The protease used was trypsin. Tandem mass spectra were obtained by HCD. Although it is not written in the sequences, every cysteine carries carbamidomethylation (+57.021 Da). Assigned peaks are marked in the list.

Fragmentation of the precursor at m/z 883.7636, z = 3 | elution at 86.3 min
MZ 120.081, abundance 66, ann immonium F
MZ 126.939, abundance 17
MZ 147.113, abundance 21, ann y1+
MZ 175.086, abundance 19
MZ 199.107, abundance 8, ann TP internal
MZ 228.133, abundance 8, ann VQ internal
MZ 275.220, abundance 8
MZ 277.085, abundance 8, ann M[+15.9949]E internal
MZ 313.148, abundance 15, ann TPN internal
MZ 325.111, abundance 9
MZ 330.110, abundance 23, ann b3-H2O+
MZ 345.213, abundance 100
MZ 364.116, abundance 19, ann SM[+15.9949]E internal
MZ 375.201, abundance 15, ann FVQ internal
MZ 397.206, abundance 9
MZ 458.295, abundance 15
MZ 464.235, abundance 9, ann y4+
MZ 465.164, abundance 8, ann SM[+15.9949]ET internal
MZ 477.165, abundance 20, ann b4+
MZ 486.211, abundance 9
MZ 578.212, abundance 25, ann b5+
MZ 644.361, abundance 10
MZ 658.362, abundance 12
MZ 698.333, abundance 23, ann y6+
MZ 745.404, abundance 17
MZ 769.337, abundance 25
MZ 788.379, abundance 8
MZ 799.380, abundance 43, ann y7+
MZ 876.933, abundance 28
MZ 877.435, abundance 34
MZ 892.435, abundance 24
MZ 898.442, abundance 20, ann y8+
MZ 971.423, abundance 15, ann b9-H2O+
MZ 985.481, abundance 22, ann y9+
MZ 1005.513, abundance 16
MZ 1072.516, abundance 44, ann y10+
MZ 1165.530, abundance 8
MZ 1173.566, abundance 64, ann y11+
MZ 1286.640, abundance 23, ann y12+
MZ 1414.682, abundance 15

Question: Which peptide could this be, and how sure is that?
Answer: [+42.0106]-ASM[+15.9949]ETPNTVFVQITSSVTSFTSEK
Probability: 90%
Close rivals: none in contention